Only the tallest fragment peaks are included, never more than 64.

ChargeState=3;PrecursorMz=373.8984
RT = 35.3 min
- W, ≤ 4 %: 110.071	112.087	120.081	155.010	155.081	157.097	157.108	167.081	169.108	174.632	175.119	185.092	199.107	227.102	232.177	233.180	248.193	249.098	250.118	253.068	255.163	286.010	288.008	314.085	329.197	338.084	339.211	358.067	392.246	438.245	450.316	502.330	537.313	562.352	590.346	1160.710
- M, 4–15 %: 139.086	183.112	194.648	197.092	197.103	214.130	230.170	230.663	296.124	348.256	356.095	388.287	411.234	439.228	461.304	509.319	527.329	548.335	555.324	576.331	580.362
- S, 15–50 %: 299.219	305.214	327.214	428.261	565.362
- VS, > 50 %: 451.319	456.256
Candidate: RGLEVNK(+304.21)
Reliability: almost certain
Mods: a TMTpro tag on K7
Elemental formula: C42[13C]7H87N13[15N]2O14
Calculated monoisotopic mass: 1118.6732 Da
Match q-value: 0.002
Measured neutral mass: 1118.673 Da
Fragment assignments: 451.319 = y1, 565.362 = y2, 214.130 = b2, 327.214 = b3, 456.256 = b4, 555.324 = b5, 548.335 = y2-NH3, 197.103 = b2-NH3, 438.245 = b4-H2O, 439.228 = b4-NH3, 537.313 = b5-H2O, 299.219 = a3, 428.261 = a4, 527.329 = a5, 112.087 = immonium R-NH3, 305.214 = intact tag

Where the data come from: The sample originates from Rattus norvegicus. Experimental condition: material: hippocampus; time: aged (70 weeks old at start); extract: phosphopeptide enrichment; tmt mix: ethanol gavage and water gavage rats; fraction: 11. The peptides come from proteins digested with trypsin. Data were collected on Q Exactive HF.